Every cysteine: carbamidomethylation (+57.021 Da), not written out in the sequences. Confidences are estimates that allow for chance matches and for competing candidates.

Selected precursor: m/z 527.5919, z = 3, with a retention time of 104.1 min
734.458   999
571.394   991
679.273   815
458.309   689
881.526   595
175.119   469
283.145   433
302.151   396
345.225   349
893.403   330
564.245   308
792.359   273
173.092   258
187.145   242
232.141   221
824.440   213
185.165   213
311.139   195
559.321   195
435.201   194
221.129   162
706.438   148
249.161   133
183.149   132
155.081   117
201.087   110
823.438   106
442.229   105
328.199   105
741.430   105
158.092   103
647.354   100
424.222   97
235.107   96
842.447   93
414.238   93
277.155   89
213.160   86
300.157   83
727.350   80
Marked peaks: 175.119 -> y1, 435.201 -> y3, 564.245 -> y4, 679.273 -> y5, 792.359 -> y6, 893.403 -> y7, 442.229 -> b5, 158.092 -> y1-NH3, 311.139 -> b4-H2O, 424.222 -> b5-H2O, 300.157 -> EGL internal
Peptide candidates: {"AAEGLFVTIDEMER": "99%"}
Elemental formula: C68H109N17O24S | Cleavages seen: 7 of 13 | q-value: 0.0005 | Observed mass: 1579.754 Da | Order taken from the database: A1-L5, F6-V7, M12-E13
Further peaks fit a co-eluting peptide: ATFYLLLGR/2 at m/z 527.31, with 173.092 -> b2, 232.141 -> y2, 345.225 -> y3, 458.309 -> y4, 571.394 -> y5, 734.458 -> y6, 881.526 -> y7

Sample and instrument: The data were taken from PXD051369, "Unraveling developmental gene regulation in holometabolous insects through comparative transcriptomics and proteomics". The specimen is from Bombyx mori. Digest: trypsin. Spectra were recorded on Orbitrap Exploris 480 using HCD fragmentation.